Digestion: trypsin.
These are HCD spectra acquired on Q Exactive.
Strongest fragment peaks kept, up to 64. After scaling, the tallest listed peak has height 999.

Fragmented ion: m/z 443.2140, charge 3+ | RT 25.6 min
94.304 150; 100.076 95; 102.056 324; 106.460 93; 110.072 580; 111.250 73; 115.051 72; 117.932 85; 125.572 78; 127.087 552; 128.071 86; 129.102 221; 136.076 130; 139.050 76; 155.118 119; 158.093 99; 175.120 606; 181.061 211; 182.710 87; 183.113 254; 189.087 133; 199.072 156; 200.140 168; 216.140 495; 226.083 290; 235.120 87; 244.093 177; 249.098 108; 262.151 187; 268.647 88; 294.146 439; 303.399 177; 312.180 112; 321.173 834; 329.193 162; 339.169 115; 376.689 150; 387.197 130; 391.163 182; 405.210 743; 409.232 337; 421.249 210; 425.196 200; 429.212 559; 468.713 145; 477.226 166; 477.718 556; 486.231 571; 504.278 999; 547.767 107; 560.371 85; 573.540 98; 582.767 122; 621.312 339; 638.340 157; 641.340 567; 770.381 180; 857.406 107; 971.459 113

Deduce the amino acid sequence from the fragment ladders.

The precursor is at m/z 443.2140, its charge is 3+, and its neutral mass is 1326.620 Da.

In the y series, reading runs from the C-terminus and begins at water plus a proton (19.018):
y1 175.120: +156.102 = R
y2 262.151: +87.031 = S
y3 405.210: +143.059 = E(+14.02)
y4 504.278: +99.068 = V
y5 641.340: +137.062 = H
y6 770.381: +129.041 = E
y7 857.406: +87.025 = S
y8 971.459: +114.053 = N
Step from the final y ion to the whole peptide (MH+): 356.17 = an unassigned stretch

What the steps support is (356.17 Da)NSEHVE[+14.0157]SR; they leave the rest open.

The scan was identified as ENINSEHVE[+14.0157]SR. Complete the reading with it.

Gap 356.17 -> ENI (356.170)
The whole peptide comes to 1326.616 Da, against 1326.620 measured.

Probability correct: 90%
Assignments:
102.056: a1
110.072: immonium H
158.093: y1-NH3
175.120: y1
226.083: b2-H2O
244.093: b2
262.151: y2
321.173: y5++
339.169: b3-H2O
376.689: y6-H2O++
387.197: y3-H2O
405.210: y3
429.212: y7++
477.226: y8-H2O++
477.718: y8-NH3++
486.231: y8++
504.278: y4
641.340: y5
770.381: y6
857.406: y7
971.459: y8